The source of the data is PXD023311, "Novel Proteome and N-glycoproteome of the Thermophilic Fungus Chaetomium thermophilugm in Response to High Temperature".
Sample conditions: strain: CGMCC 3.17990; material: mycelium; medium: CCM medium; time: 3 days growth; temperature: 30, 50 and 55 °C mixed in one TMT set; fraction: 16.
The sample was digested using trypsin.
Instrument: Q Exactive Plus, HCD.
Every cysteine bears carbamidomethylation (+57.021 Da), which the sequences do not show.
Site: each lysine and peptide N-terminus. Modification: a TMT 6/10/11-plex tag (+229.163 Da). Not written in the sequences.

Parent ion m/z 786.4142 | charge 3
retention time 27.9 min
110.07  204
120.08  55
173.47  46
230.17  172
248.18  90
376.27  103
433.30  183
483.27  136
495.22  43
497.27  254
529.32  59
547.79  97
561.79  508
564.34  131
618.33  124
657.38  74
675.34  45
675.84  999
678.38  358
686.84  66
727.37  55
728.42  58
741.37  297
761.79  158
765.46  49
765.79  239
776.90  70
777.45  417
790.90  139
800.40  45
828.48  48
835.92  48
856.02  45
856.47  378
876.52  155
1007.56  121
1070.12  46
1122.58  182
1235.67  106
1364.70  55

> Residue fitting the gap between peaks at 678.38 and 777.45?
Delta = 99.07; match: valine (V) (residue mass 99.07).

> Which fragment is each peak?
110.07 = imm(H) | 230.17 = cleaved tag | 376.27 = y1+ | 433.30 = y2+ | 495.22 = int HEID | 497.27 = b8++ | 529.32 = b3+ | 561.79 = b9++ | 564.34 = y3+ | 618.33 = b10++ | 657.38 = b4+ | 675.84 = b11++ | 678.38 = y4+ | 728.42 = b5+ | 741.37 = b12++ | 777.45 = y5+ | 790.90 = b13++ | 828.48 = a7+ | 856.47 = b7+ | 876.52 = y6+ | 1007.56 = y7+ | 1122.58 = b9+ | 1235.67 = b10+ | 1364.70 = y10+

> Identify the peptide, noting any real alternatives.
  EAVQAGAHEIDMVVNMGK (99%)

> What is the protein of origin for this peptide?
deoxyribose-phosphate aldolase (CTHT_0018420, G0S2T5, Chaetomium thermophilum), residues 93 to 110.